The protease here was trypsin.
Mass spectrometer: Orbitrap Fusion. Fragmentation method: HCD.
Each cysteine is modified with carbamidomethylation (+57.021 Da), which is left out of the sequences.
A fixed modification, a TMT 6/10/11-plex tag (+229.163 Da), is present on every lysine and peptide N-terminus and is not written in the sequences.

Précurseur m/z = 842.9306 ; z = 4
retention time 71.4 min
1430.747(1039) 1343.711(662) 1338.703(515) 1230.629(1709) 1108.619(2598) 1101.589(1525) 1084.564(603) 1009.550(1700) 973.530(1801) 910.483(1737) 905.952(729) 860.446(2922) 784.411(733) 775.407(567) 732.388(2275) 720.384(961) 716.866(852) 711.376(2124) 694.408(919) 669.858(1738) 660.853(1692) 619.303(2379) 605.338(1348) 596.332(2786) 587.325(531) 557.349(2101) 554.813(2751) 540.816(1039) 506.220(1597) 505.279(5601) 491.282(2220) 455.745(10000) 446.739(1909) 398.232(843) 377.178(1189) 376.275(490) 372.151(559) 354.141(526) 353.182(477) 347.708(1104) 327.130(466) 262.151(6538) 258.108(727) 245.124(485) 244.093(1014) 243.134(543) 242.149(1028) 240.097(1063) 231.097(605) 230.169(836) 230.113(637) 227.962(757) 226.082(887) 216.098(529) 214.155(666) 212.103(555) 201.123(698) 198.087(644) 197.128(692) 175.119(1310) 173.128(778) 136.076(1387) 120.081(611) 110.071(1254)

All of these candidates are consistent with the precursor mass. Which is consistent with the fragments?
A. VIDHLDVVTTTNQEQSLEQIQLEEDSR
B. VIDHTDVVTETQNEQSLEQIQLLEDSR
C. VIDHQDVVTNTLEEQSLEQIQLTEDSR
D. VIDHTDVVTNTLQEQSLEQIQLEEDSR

It is B, VIDHTDVVTETQNEQSLEQIQLLEDSR.

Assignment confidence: very high
Ion assignments: H immonium = 110.071; internal VT-28 = 173.128; y1 = 175.119; internal QS-18 = 198.087; internal VT = 201.123; internal TQ-18 = 212.103; internal QI-28 = 214.155; internal QS = 216.098; internal NE-18 = 226.082; internal TQ = 230.113; intact tag = 230.169; internal TE = 231.097; internal EQ-18 = 240.097; internal QI = 242.149; internal LE = 243.134; internal NE = 244.093; y2-17 = 245.124; internal EQ = 258.108; y2 = 262.151; b4^2 = 347.708; internal DHT = 354.141; internal QNE = 372.151; y3 = 377.178; b5^2 = 398.232; b6-18^2 = 446.739; b6^2 = 455.745; b7^2 = 505.279; y4 = 506.220; b8^2 = 554.813; b3 = 557.349; b9-18^2 = 596.332; b9^2 = 605.338; y5 = 619.303; b10-18^2 = 660.853; b10^2 = 669.858; b4 = 694.408; b11-18^2 = 711.376; b11^2 = 720.384; y6 = 732.388; b12-18^2 = 775.407; b12^2 = 784.411; y7 = 860.446; b14^2 = 905.952; b6 = 910.483; y8 = 973.530; b7 = 1009.550; y9-17 = 1084.564; y9 = 1101.589; b8 = 1108.619; y10 = 1230.629; b10 = 1338.703; y11 = 1343.711; y12 = 1430.747